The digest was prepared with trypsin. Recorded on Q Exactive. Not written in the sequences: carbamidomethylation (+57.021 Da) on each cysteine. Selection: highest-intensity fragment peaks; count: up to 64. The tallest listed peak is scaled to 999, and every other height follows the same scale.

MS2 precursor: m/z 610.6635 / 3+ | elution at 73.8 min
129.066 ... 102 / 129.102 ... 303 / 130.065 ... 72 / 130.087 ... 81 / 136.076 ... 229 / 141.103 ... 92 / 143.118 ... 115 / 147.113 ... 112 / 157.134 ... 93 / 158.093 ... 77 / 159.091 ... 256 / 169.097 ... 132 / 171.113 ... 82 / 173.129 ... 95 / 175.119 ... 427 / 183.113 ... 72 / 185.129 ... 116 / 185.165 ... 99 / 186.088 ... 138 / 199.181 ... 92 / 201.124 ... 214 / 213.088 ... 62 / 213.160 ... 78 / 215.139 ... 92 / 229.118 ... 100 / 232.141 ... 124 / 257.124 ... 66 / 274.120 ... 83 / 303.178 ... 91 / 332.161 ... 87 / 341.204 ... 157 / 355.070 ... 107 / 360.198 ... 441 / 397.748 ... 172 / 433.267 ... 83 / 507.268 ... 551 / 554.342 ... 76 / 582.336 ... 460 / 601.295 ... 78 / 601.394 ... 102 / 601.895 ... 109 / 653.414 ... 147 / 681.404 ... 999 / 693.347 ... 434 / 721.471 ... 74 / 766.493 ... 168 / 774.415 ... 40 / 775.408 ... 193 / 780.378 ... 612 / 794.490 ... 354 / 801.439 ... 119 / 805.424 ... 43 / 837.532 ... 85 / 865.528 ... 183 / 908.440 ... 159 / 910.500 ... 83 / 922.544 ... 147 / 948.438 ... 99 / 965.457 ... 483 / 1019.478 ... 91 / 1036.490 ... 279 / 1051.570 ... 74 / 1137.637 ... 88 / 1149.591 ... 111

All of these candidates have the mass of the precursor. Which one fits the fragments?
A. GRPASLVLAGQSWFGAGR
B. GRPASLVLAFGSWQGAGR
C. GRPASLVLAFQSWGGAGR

A, peptide GRPASLVLAGQSWFGAGR.

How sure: 99%
Matched peaks:
129.066: AG internal
141.103: PA-CO internal
157.134: LA-CO internal
158.093: y1-NH3
159.091: W immonium
169.097: PA internal
173.129: SL-CO internal
175.119: y1
183.113: SL-H2O internal
185.129: LA internal
185.165: LV-CO internal
186.088: GQ internal
201.124: SL internal
213.160: LV internal
232.141: y2
257.124: AGQ internal
274.120: SW internal
303.178: y3
341.204: b7^2
360.198: y4
397.748: b8^2
433.267: b9^2
507.268: y5
554.342: a6
582.336: b6
653.414: a7
681.404: b7
693.347: y6
766.493: a8
780.378: y7
794.490: b8
837.532: a9
865.528: b9
908.440: y8
922.544: b10
948.438: y9-NH3
965.457: y9
1019.478: y10-NH3
1036.490: y10
1137.637: b12
1149.591: y11